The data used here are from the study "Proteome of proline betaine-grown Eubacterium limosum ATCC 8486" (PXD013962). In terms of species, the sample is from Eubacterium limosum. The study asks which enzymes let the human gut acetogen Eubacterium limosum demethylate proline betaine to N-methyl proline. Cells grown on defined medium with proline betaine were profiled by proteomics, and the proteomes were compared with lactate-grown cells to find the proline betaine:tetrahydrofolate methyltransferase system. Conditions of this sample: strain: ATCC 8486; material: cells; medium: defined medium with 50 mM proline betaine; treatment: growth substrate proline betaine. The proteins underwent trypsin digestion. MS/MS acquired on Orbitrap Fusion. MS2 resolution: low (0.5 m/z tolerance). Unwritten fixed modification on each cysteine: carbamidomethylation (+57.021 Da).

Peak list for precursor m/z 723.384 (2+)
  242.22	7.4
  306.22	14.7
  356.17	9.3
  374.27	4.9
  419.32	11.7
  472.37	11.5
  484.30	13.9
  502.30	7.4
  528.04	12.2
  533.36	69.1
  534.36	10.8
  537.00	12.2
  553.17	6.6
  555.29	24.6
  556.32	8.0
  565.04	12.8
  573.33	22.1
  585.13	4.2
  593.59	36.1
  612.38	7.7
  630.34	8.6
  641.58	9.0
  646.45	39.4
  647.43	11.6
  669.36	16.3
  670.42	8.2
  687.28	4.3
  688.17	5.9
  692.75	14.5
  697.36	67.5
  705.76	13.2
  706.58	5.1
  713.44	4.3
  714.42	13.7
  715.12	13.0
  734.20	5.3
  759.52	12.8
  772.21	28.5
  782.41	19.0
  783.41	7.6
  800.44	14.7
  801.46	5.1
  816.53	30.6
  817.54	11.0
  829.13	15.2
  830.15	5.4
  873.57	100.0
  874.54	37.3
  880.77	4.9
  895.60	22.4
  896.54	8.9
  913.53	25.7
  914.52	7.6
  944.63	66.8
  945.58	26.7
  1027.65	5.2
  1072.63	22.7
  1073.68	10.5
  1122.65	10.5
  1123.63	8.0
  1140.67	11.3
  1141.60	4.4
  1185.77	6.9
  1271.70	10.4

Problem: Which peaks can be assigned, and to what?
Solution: 306.22 -> y2 | 356.17 -> b3-18 | 374.27 -> b3 | 419.32 -> y3 | 484.30 -> b4-18 | 502.30 -> b4 | 533.36 -> y4 | 534.36 -> y4 M+1 | 537.00 -> y10^2 | 555.29 -> b5-18 | 573.33 -> b5 | 593.59 -> y11^2 | 612.38 -> b6-18 | 630.34 -> b6 | 646.45 -> y5 | 647.43 -> y5 M+1 | 669.36 -> b7-18 | 670.42 -> b7-18 M+1 | 687.28 -> b7 | 714.42 -> precursor-18^2 | 759.52 -> y6 | 782.41 -> b8-18 | 800.44 -> b8 | 801.46 -> b8 M+1 | 816.53 -> y7 | 817.54 -> y7 M+1 | 873.57 -> y8 | 874.54 -> y8 M+1 | 895.60 -> b9-18 | 913.53 -> b9 | 914.52 -> b9 M+1 | 944.63 -> y9 | 945.58 -> y9 M+1 | 1027.65 -> b10 | 1072.63 -> y10 | 1073.68 -> y10 M+1 | 1122.65 -> b11-18 | 1140.67 -> b11 | 1141.60 -> b11 M+1 | 1185.77 -> y11 | 1271.70 -> b12

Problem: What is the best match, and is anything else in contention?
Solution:
1. EMLQAGGLINLMR | 99%

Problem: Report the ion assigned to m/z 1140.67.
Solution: The peak at m/z 1140.67 belongs to b11, i.e. the first 11 residues (EMLQAGGLINL), charge 1+.

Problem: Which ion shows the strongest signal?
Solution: m/z 873.57 is labelled y8, which refers to the last 8 residues (GGLINLMR), charge 1+.

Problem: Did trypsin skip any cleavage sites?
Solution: No missed cleavages.